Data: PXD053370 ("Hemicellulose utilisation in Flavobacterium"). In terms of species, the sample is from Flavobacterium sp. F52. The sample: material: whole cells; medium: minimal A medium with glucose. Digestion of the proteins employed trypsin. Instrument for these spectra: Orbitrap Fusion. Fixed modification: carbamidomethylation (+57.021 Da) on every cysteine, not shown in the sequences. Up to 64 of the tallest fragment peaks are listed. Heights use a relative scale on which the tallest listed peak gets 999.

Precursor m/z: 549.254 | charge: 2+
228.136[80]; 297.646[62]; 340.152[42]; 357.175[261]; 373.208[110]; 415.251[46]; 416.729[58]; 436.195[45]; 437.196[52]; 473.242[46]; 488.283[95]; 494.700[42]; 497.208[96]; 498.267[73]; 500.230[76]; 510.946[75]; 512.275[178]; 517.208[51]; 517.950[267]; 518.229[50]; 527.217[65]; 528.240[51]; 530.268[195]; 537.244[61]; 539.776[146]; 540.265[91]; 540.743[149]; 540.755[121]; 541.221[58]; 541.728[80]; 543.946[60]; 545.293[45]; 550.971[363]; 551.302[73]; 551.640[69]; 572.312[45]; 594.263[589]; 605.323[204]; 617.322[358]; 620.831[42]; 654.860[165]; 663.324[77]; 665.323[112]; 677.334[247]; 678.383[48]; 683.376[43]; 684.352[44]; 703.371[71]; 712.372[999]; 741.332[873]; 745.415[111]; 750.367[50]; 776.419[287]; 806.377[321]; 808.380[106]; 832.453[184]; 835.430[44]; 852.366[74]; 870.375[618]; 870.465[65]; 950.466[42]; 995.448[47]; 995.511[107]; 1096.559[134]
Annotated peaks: 228.14 -> b2, 340.15 -> b3-NH3, 357.18 -> b3, 436.20 -> y4, 473.24 -> y5-CH4SO, 530.27 -> y6-CH4SO, 537.24 -> y5, 540.74 -> p-NH3++, 594.26 -> y6, 677.33 -> y7-CH4SO, 741.33 -> y7, 806.38 -> y8-CH4SO, 852.37 -> y8-H2O, 870.38 -> y8
Best hit: NLEFGTGGM[Oxidation]R (confidence 99%)
Formula: C45H72N14O16S | Intensity explained: 38% | Backbone bonds with an ion: 5 of 9 | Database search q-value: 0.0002 | Residues whose order the peaks leave open: N1-L2, G7-R10